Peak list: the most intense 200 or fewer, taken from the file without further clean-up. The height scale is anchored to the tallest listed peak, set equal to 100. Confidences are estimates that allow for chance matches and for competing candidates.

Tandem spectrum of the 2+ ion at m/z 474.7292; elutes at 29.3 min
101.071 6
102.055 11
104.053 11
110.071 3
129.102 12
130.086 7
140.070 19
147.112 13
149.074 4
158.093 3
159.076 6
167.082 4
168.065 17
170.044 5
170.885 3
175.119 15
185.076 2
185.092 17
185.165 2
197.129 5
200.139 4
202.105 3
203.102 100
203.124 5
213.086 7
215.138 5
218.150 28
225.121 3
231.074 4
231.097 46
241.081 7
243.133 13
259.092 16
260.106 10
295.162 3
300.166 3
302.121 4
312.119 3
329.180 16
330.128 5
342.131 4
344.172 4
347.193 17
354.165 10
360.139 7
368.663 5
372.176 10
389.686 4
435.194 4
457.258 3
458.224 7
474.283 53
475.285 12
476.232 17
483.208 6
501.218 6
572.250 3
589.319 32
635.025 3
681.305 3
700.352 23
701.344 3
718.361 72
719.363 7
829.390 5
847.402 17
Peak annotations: 203.102 [a2] | 718.361 [y6] | 231.097 [b2] | 589.319 [y5] | 218.150 [y2] | 700.352 [y6-H2O] | 847.402 [y7] | 347.193 [y3] | 329.180 [y3-H2O] | 259.092 [internal-EE] | 243.133 [internal-EL] | 147.112 [y1] | 129.102 [y1-H2O] | 102.055 [immonium E] | 354.165 [internal-EEL-H2O] | 372.176 [internal-EEL] | 360.139 [b3] | 213.086 [b2-H2O] | 458.224 [y4-H2O] | 719.363 [y6 13C] | 241.081 [internal-EE-H2O] | 130.086 [y1-NH3] | 501.218 [internal-EELE] | 330.128 [internal-EEA] | 829.390 [y7-H2O] | 215.138 [internal-EL-CO] | 200.139 [y2-H2O] | 342.131 [b3-H2O] | 295.162 [y5 2+] | 312.119 [internal-EEA-H2O]
Candidate: TEELEEAK (confidence 0.99)
Modified residues: none | Elemental formula: C39H65N9O18 | Error: -1.0 ppm | Measured neutral mass: 947.444 Da | Order not shown by the fragments: L4-E5

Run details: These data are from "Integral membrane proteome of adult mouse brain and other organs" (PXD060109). The sample originates from Mus musculus. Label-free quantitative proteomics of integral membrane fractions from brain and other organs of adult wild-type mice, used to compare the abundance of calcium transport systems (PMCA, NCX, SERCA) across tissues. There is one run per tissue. Recorded for this sample: genotype: wild type; material: heart; extract: integral membrane fraction (carbonate-extracted); time: adult. Enzyme used for proteolysis: trypsin.